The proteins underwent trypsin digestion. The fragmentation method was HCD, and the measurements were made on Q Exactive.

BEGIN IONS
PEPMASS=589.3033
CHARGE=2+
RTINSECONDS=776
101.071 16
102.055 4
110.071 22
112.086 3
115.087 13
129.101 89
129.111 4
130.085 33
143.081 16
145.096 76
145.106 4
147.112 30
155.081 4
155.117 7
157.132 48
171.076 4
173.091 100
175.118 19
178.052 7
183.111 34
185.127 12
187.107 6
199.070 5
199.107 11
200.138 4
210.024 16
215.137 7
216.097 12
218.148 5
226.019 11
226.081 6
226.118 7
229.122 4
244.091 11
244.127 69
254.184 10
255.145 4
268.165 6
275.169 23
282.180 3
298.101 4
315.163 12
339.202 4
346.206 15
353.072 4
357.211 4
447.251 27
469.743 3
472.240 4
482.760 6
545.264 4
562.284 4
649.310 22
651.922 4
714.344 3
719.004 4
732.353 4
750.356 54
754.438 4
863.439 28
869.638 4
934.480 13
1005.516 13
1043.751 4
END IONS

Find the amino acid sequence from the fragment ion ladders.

Neutral precursor mass: 1176.592 Da, from m/z 589.3033 at charge 2+.

Here is the y series, read from the C-terminus and starting from water plus a proton (19.018):
y1 147.112: +128.094 = K
y2 218.148: +71.036 = A
y3 275.169: +57.021 = G
y4 346.206: +71.037 = A
y5 447.251: +101.045 = T
y6 562.284: +115.033 = D
y7 649.310: +87.026 = S
y8 750.356: +101.046 = T
y9 863.439: +113.083 = L/I
y10 934.480: +71.041 = A
y11 1005.516: +71.036 = A
From the last y ion to the whole peptide (MH+): 172.08 = a gap, perhaps A + T

Starting from a proton (1.007), the b series reads from the N-terminus:
b2 173.091: +172.084 = a gap, perhaps A + T
b3 244.127: +71.036 = A
b4 315.163: +71.036 = A

So far the sequence reads {172.084}AALTSDTAGAK, with masses in place of the unread parts. L = Leu or Ile.

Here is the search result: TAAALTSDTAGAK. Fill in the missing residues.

The gap of 172.084 is TA, calculated 172.085.
The peptide's calculated mass is 1176.599 Da.

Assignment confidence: 99%
Peak annotations: 147.112 y1; 218.148 y2; 275.169 y3; 346.206 y4; 447.251 y5; 562.284 y6; 649.310 y7; 750.356 y8; 863.439 y9; 934.480 y10; 1005.516 y11; 173.091 b2; 244.127 b3; 315.163 b4; 129.101 y1-H2O; 130.085 y1-NH3; 200.138 y2-H2O; 732.353 y8-H2O; 155.081 b2-H2O; 226.118 b3-H2O; 145.096 a2; 115.087 int. AA-CO; 143.081 int. AA; 157.132 int. AL-CO; 185.127 int. AL; 215.137 int. LT; 357.211 int. AALT